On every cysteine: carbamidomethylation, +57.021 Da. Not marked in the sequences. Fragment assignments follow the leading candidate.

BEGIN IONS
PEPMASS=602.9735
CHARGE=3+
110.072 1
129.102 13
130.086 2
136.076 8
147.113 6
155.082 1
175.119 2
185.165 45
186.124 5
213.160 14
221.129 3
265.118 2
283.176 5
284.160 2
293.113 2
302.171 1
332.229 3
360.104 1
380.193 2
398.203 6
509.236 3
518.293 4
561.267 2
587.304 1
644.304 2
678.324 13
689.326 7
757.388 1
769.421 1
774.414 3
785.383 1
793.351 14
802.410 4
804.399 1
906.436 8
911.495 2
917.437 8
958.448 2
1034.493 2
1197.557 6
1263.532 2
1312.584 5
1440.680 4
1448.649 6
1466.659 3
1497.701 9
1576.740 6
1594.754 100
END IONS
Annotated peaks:
ion	m/z
y1 +K	147.11
y3 +GK	332.23
y5 +GE	518.29
y6 +C	678.32
y7 +D	793.35
y8 +I	906.44
y9 +Q	1034.49
y10 +Y	1197.56
y11 +D	1312.58
y12 +K	1440.68
y13 +G	1497.70
y14 +P	1594.75
b2 +LV	213.16
y1-H2O	129.10
y1-NH3	130.09
y9-NH3^2	509.24
y14-H2O	1576.74
a2	185.17
int(PG)	155.08
int(GK)	186.12
int(PGK)	283.18
int(PGKD)	398.20
int(PGKDY)	561.27
int(PGKDYQ)	689.33
imm(Y)	136.08
Call: LVPGKDYQIDCGEGKK, probability 99%
Mods: only the fixed ones | Formula: C78H127N21O26S | Calculated mass: 1805.8982 Da | Mass error: +0.3 ppm | Backbone bonds with an ion: 12 of 15 | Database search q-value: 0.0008 | Stretches of unproven order: L1-V2, G12-E13, G14-K15

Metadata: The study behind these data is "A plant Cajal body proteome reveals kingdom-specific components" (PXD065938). The origin of the sample is Nicotiana benthamiana. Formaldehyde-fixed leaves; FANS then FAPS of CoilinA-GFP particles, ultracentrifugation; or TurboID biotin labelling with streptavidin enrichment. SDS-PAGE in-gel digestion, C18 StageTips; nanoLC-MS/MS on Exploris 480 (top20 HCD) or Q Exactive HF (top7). Recorded for this sample: material: leaf; extract: streptavidin-enriched biotinylated proteins; treatment: biotin labelling; method: Q Exactive HF, top7; pooled peak list. Protein digestion was performed with trypsin. Charge deconvolution was applied to those fragments whose charge was readable.